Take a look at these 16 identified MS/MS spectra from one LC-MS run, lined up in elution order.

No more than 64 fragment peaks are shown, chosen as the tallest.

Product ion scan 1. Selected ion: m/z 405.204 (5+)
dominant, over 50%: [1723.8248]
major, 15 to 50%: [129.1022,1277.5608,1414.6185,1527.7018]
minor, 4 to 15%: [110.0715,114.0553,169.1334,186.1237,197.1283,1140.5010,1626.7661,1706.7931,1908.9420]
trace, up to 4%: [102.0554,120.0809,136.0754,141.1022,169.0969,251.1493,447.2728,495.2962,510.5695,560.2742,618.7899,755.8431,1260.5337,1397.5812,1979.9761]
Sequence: [Acetyl]-AGKPVLHHFNARGRMEC[Carbamidomethyl], 90%
Fragment matches: y9 at 1140.5010; y10 at 1277.5608; y11 at 1414.6185; y12 at 1527.7018; y13 at 1626.7661; y14 at 1723.8248; y16 at 1908.9420; b1 at 114.0553; b5 at 495.2962; y10-NH3 at 1260.5337; y11-NH3 at 1397.5812; y12-NH3++ at 755.8431; y14-NH3 at 1706.7931; internal PV-CO at 169.1334; internal GK at 186.1237; internal PV at 197.1283; internal LH at 251.1493; internal PVLH at 447.2728; immonium E at 102.0554; immonium H at 110.0715; immonium F at 120.0809

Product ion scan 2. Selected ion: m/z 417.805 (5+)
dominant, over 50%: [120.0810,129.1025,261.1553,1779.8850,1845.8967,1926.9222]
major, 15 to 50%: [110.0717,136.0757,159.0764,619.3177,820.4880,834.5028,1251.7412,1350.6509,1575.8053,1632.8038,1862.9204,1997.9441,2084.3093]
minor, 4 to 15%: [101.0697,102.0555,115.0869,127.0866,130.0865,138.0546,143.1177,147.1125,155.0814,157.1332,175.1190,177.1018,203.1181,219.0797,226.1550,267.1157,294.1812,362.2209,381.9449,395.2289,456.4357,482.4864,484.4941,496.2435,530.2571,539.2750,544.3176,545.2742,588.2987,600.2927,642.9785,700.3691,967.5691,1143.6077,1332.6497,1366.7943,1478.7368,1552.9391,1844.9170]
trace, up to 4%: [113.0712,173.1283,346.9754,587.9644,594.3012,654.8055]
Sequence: SAM[Oxidation]FGPKGFGRGGAESHTFK, 98%
Fragment matches: y1 at 147.1125; y2 at 294.1812; y3 at 395.2289; y5 at 619.3177; y10++ at 545.2742; y13 at 1350.6509; y14 at 1478.7368; y15 at 1575.8053; y16 at 1632.8038; y17 at 1779.8850; y18 at 1926.9222; y18+++ at 642.9785; y19 at 1997.9441; b2 at 159.0764; y1-H2O at 129.1025; y1-NH3 at 130.0865; y13-H2O at 1332.6497; y18-CH4SO at 1862.9204; internal GP-CO at 127.0866; internal GP at 155.0814; internal AM[Oxidation] at 219.0797; internal PK at 226.1550; immonium E at 102.0555; immonium H at 110.0717; immonium F at 120.0810

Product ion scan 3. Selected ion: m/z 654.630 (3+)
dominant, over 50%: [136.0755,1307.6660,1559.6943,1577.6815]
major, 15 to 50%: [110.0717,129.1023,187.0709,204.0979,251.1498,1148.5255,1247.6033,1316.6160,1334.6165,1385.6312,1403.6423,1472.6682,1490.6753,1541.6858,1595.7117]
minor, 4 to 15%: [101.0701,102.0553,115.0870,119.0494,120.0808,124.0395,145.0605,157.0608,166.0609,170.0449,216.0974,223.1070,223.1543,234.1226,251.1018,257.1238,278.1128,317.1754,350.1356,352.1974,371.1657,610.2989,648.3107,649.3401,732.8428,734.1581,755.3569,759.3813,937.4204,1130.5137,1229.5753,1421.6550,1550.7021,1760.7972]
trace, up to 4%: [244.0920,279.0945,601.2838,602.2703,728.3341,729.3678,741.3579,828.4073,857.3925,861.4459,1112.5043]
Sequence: IHTNWTGHGGSVSSSSYNA, 90%
Fragment matches: y2 at 204.0979; b2 at 251.1498; b3 at 352.1974; b11 at 1148.5255; b12 at 1247.6033; b13 at 1334.6165; b14 at 1421.6550; b16 at 1595.7117; y2-NH3 at 187.0709; y3-NH3 at 350.1356; b11-H2O at 1130.5137; b12-H2O at 1229.5753; b13-H2O at 1316.6160; b14-H2O at 1403.6423; b15-H2O at 1490.6753; a2 at 223.1543; internal GS at 145.0605; internal TN at 216.0974; internal SY-CO at 223.1070; internal SY at 251.1018; internal YN at 278.1128; immonium H at 110.0717; immonium Y at 136.0755

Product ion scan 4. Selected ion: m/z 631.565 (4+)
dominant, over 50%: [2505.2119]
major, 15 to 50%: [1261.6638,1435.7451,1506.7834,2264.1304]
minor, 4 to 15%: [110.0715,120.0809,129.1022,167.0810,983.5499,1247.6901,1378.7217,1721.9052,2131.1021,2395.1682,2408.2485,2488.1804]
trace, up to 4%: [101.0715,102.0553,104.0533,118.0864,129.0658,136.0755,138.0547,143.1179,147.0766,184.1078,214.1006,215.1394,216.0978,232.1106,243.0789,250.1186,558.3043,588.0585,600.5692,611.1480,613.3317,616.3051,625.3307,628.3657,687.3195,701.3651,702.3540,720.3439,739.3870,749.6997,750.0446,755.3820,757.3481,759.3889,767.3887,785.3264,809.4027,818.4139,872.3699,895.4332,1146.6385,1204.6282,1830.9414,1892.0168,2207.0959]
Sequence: QMGSNRGASQAGMTGYGRPRQIIS, 90%
Fragment matches: y10 at 1146.6385; y11 at 1247.6901; y12 at 1378.7217; y13 at 1435.7451; y14 at 1506.7834; y21 at 2207.0959; y22 at 2264.1304; y22+++ at 755.3820; y23 at 2395.1682; b2-NH3 at 243.0789; b9-NH3 at 872.3699; a1 at 101.0715; a2 at 232.1106; internal GAS at 216.0978; immonium M at 104.0533; immonium Y at 136.0755

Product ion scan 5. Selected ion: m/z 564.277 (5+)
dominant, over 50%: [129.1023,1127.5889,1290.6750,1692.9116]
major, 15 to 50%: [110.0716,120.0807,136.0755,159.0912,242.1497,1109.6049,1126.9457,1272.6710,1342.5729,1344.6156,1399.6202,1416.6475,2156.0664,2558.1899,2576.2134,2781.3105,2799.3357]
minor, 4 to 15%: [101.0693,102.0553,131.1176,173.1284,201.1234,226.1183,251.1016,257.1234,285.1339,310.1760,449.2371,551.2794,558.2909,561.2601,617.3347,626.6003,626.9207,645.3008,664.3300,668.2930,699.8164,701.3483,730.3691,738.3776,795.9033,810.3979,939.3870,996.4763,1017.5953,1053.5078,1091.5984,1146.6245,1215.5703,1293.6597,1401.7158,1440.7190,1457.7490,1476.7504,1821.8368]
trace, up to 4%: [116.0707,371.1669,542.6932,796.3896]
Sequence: IQFHFHWGSSDGQGSEHTVNKKKY, 99%
Fragment matches: y2 at 310.1760; y8 at 1017.5953; y9 at 1146.6245; y10++ at 617.3347; y11 at 1290.6750; y13++ at 738.3776; y14++ at 795.9033; y17 at 1821.8368; y22 at 2576.2134; b2 at 242.1497; b6 at 810.3979; b7 at 996.4763; b8 at 1053.5078; b11 at 1342.5729; b12 at 1399.6202; y11-H2O at 1272.6710; y12-NH3 at 1401.7158; y12-NH3++ at 701.3483; y13-H2O at 1457.7490; y22-H2O at 2558.1899; internal TV-CO at 173.1284; internal TV at 201.1234; internal FH at 285.1339; immonium Q at 101.0693; immonium E at 102.0553; immonium H at 110.0716; immonium F at 120.0807; immonium Y at 136.0755; immonium W at 159.0912

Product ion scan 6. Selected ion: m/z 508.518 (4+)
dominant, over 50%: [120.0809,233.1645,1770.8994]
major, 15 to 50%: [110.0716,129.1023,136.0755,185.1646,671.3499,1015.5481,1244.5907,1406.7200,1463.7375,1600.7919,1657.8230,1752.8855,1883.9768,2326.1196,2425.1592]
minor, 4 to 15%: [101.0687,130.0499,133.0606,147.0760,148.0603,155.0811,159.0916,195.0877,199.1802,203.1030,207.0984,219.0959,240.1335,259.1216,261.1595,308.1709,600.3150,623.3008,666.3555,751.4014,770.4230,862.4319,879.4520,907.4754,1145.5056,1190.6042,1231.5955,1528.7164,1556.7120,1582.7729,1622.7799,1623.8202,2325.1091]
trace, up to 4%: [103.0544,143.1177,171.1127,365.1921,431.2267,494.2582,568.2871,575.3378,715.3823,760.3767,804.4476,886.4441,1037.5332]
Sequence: FILGHGPLTSEQKEKFAE, 99%
Fragment matches: y1 at 148.0603; y2 at 219.0959; y4 at 494.2582; y5 at 623.3008; y6 at 751.4014; y7 at 879.4520; y12 at 1406.7200; y13 at 1463.7375; y14 at 1600.7919; y15 at 1657.8230; y16 at 1770.8994; b2 at 261.1595; b17 at 1883.9768; y1-H2O at 130.0499; y7-NH3 at 862.4319; y7-H2O++ at 431.2267; y14-H2O at 1582.7729; y16-H2O at 1752.8855; a2 at 233.1645; internal LG-CO at 143.1177; internal GP at 155.0811; internal LG at 171.1127; internal GH at 195.0877; internal LGH at 308.1709; internal LGHG at 365.1921; immonium H at 110.0716; immonium F at 120.0809

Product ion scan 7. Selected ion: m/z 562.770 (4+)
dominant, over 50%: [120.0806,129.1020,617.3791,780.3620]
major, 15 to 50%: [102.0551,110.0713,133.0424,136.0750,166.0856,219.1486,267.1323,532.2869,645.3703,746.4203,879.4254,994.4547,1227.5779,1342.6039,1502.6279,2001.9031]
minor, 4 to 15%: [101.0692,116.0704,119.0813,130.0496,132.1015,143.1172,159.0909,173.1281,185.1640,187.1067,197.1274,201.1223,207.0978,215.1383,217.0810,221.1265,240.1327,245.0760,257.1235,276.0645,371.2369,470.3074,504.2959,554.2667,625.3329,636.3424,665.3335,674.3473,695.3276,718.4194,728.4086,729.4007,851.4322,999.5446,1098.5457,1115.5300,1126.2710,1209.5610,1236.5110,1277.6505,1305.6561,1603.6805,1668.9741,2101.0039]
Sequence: FVREITC[Carbamidomethyl]DEGC[Carbamidomethyl]QKMKVTF, 99%
Fragment matches: y1 at 166.0856; y2 at 267.1323; y5 at 625.3329; y9 at 1098.5457; y10 at 1227.5779; y11 at 1342.6039; y12 at 1502.6279; y13 at 1603.6805; y16 at 2001.9031; y17 at 2101.0039; b4 at 532.2869; b5 at 645.3703; b6 at 746.4203; y10-H2O at 1209.5610; b6-H2O at 728.4086; a2 at 219.1486; a6 at 718.4194; immonium Q at 101.0692; immonium E at 102.0551; immonium F at 120.0806; immonium C(cam) at 133.0424

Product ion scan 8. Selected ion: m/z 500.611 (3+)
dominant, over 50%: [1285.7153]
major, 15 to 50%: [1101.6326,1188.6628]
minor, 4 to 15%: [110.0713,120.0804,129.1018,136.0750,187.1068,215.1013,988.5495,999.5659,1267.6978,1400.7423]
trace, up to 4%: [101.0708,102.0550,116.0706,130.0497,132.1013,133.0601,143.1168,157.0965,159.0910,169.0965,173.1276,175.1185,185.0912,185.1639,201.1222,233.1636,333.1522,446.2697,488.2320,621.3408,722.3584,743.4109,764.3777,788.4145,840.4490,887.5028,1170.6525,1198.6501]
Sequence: VDPSLTVRADITGR, 99%
Fragment matches: y1 at 175.1185; y4 at 446.2697; y8 at 887.5028; y9 at 988.5495; y10 at 1101.6326; y11 at 1188.6628; y12 at 1285.7153; y13 at 1400.7423; b2 at 215.1013; y11-H2O at 1170.6525; y12-H2O at 1267.6978; a2 at 187.1068; internal PS-CO at 157.0965; internal SL-CO at 173.1276; internal PS at 185.0912; internal SL at 201.1222

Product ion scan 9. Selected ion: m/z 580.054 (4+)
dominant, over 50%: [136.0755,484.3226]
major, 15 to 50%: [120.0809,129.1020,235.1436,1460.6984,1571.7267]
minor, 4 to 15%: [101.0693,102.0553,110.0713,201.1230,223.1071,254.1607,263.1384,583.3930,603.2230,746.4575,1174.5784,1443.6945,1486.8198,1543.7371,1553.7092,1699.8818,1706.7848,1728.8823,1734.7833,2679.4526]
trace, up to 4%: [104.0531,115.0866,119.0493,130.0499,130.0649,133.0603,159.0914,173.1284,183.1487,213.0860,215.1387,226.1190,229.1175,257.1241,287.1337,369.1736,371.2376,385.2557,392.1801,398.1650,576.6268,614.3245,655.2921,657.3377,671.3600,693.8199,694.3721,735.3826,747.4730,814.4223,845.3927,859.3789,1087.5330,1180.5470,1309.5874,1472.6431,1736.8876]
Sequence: VYETTDKHLSPDGQYVPRIV, 90%
Fragment matches: y4 at 484.3226; y5 at 583.3930; y6 at 746.4575; b2 at 263.1384; b3 at 392.1801; b9 at 1087.5330; b10 at 1174.5784; b12++ at 693.8199; b13 at 1443.6945; b14 at 1571.7267; b15 at 1734.7833; b14-H2O at 1553.7092; b15-NH3++ at 859.3789; a2 at 235.1436; a14 at 1543.7371; internal LS-CO at 173.1284; internal LS at 201.1230; internal PD at 213.0860; internal PR at 254.1607; internal PDGQ at 398.1650; immonium Q at 101.0693; immonium E at 102.0553; immonium H at 110.0713; immonium Y at 136.0755

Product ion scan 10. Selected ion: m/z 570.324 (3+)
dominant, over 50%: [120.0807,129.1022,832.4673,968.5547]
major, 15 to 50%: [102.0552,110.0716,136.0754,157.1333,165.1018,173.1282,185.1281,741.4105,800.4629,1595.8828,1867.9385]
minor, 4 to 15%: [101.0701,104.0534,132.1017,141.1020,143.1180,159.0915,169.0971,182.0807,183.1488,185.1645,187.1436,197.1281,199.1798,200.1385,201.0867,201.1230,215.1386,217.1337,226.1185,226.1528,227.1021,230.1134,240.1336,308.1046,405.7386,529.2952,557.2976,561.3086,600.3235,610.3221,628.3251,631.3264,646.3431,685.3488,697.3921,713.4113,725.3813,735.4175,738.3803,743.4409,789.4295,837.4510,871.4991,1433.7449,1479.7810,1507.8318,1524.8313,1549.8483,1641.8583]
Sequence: LAEEKGIPAGNIREVL, 99%
Fragment matches: y1 at 132.1017; y6 at 743.4409; y7 at 800.4629; y8 at 871.4991; y9 at 968.5547; y14 at 1524.8313; y15 at 1595.8828; b2 at 185.1281; b6 at 628.3251; b7 at 741.4105; b15++ at 789.4295; y11-NH3++ at 561.3086; y14-NH3 at 1507.8318; b6-H2O at 610.3221; a2 at 157.1333; internal PAG at 226.1185; immonium E at 102.0552

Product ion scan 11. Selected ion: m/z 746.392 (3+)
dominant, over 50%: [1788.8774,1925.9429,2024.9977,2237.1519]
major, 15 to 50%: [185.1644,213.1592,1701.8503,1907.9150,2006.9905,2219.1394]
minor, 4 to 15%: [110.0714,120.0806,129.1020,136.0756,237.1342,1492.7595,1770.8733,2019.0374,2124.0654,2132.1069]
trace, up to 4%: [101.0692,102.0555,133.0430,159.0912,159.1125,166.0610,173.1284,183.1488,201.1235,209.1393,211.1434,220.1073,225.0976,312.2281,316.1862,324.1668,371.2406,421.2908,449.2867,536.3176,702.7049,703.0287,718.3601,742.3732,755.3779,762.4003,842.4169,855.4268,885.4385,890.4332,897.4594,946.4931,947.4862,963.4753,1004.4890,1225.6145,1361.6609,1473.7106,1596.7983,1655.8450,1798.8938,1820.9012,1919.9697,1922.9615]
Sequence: IVVHSPSRPWWERYQPIS, 99%
Fragment matches: y3 at 316.1862; y10 at 1361.6609; y13 at 1701.8503; y14 at 1788.8774; y15 at 1925.9429; y15++ at 963.4753; y16 at 2024.9977; y17 at 2124.0654; b2 at 213.1592; b3 at 312.2281; b4 at 449.2867; b5 at 536.3176; b14++ at 897.4594; b16 at 2019.0374; b17 at 2132.1069; y2-H2O at 201.1235; y13-H2O++ at 842.4169; y14-H2O at 1770.8733; y15-H2O at 1907.9150; y16-H2O at 2006.9905; y16-NH3++ at 1004.4890; a2 at 185.1644; a4 at 421.2908; p at 2237.1519; internal PI-CO at 183.1488; internal VH-CO at 209.1393; internal PI at 211.1434; internal HS at 225.0976; internal VH at 237.1342; internal VHS at 324.1668; immonium Q at 101.0692; immonium E at 102.0555; immonium H at 110.0714; immonium Y at 136.0756; immonium W at 159.0912

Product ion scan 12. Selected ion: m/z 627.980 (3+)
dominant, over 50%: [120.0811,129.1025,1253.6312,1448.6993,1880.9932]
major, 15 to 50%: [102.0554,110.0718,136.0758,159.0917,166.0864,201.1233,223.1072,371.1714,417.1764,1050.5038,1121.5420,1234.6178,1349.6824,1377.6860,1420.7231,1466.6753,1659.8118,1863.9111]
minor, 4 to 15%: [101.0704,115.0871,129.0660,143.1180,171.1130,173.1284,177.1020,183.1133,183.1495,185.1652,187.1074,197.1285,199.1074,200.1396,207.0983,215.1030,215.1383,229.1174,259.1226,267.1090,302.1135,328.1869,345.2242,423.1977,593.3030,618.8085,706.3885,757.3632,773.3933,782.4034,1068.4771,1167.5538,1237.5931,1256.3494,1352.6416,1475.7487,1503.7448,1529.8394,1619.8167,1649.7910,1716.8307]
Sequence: VDIAKEC[Carbamidomethyl]ERYLAPNGF, 90%
Fragment matches: y1 at 166.0864; y2 at 223.1072; b2 at 215.1030; b3 at 328.1869; b11 at 1377.6860; b12 at 1448.6993; b13++ at 773.3933; b14 at 1659.8118; b15 at 1716.8307; y4-NH3 at 417.1764; y12-NH3 at 1466.6753; y14-H2O at 1649.7910; a2 at 187.1074; a11 at 1349.6824; a12 at 1420.7231; immonium E at 102.0554; immonium F at 120.0811; immonium Y at 136.0758

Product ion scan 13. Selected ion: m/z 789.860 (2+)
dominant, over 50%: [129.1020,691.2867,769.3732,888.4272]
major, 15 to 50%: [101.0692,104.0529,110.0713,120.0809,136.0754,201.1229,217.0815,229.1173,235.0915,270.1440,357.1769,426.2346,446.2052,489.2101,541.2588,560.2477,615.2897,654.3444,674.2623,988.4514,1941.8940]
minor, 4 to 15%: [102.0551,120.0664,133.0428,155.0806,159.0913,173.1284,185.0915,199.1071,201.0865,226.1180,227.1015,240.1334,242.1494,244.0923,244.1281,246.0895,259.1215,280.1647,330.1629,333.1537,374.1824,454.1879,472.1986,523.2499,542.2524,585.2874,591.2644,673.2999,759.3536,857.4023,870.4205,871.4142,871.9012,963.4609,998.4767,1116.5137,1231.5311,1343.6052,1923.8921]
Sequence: MNKDAMPSLQDLDT, 99%
Fragment matches: y1 at 120.0664; y2 at 235.0915; y5 at 591.2644; y8 at 888.4272; b2 at 246.0895; b3 at 374.1824; b4 at 489.2101; b5 at 560.2477; b6 at 691.2867; b9 at 988.4514; b10 at 1116.5137; b11 at 1231.5311; y1-H2O at 102.0551; y2-H2O at 217.0815; y3-H2O at 330.1629; y8-H2O at 870.4205; b6-NH3 at 674.2623; internal LQD at 357.1769; internal PSLQ at 426.2346; internal KDAM at 446.2052; internal QDLD at 472.1986; internal PSLQD at 541.2588; internal PSLQDL at 654.3444; immonium Q at 101.0692; immonium M at 104.0529

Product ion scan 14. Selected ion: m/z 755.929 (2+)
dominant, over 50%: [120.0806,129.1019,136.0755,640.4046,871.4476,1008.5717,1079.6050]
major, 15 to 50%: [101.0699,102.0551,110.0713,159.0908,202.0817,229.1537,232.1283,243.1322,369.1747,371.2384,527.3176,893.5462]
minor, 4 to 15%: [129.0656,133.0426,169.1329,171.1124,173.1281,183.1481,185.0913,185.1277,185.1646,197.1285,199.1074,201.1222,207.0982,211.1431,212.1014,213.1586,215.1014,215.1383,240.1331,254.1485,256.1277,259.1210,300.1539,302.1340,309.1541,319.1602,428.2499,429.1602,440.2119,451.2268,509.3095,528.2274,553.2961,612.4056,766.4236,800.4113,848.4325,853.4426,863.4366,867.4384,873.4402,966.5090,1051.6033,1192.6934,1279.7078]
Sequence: LEGKVLPGVDALSNV, 99%
Fragment matches: y2 at 232.1283; y3 at 319.1602; y9 at 871.4476; b2 at 243.1322; b3 at 300.1539; b4 at 428.2499; b5 at 527.3176; b6 at 640.4046; b9 at 893.5462; b10 at 1008.5717; b11 at 1079.6050; b12 at 1192.6934; b13 at 1279.7078; y2-NH3 at 215.1014; y3-NH3 at 302.1340; y9-H2O at 853.4426; y10-H2O at 966.5090; b5-H2O at 509.3095; a2 at 215.1383; a6 at 612.4056; internal PGV at 254.1485; internal PGVD at 369.1747; internal PGVDA at 440.2119; internal PGVDAL at 553.2961; immonium E at 102.0551

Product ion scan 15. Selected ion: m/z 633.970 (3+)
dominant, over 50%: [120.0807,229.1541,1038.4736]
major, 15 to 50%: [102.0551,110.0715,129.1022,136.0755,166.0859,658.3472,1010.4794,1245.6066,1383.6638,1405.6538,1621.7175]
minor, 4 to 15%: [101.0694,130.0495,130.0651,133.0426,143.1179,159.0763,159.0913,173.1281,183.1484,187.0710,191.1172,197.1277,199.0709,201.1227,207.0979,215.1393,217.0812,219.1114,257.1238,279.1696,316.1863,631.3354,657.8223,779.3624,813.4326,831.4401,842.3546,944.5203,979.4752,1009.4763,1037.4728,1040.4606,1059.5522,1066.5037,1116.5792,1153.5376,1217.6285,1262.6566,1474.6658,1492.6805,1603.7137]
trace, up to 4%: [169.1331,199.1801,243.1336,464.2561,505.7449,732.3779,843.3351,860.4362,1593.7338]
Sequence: AFKFHTVIDGEC[Carbamidomethyl]SEIF, 99%
Fragment matches: y1 at 166.0859; y2 at 279.1696; b2 at 219.1114; b5 at 631.3354; b6 at 732.3779; b7 at 831.4401; b8 at 944.5203; b9 at 1059.5522; b10 at 1116.5792; b11 at 1245.6066; b12 at 1405.6538; b13 at 1492.6805; b14 at 1621.7175; b7-H2O at 813.4326; b8-NH3++ at 464.2561; b13-H2O at 1474.6658; b14-H2O at 1603.7137; a2 at 191.1172; a11 at 1217.6285; a14 at 1593.7338; immonium E at 102.0551; immonium H at 110.0715; immonium F at 120.0807; immonium C(cam) at 133.0426

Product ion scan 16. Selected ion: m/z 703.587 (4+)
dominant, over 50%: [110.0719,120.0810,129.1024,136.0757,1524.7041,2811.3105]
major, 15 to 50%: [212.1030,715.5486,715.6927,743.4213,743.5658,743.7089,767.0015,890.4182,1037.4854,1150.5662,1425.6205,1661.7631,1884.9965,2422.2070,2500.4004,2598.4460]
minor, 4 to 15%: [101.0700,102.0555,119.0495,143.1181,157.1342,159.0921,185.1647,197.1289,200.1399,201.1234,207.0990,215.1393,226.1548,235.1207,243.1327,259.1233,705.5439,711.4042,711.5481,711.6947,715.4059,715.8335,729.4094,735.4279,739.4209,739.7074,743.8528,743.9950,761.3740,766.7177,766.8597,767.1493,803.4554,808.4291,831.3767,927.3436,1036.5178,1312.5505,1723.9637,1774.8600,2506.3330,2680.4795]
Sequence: [Gln->pyro-Glu]-QYDPHTSDGRTAIVHLFEWRWVD, 90%
Fragment matches: y5 at 761.3740; y6 at 890.4182; y7 at 1037.4854; y8 at 1150.5662; y15 at 1884.9965; y20 at 2422.2070; b8 at 927.3436; b12 at 1312.5505; b13 at 1425.6205; b14 at 1524.7041; b15 at 1661.7631; b15++ at 831.3767; b16 at 1774.8600; p at 2811.3105; internal PH at 235.1207; immonium Q at 101.0700; immonium E at 102.0555; immonium H at 110.0719; immonium F at 120.0810; immonium Y at 136.0757; immonium W at 159.0921

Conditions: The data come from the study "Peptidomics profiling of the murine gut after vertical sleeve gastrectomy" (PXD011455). Sample species: Mus musculus. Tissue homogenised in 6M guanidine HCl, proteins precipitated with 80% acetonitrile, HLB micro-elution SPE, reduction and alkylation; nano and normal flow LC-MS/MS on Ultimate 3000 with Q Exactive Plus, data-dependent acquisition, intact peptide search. Sample details: extract: 80% acetonitrile supernatant, HLB solid phase extraction, reduced and alkylated peptides. Which protease was used? None; the peptides were measured undigested.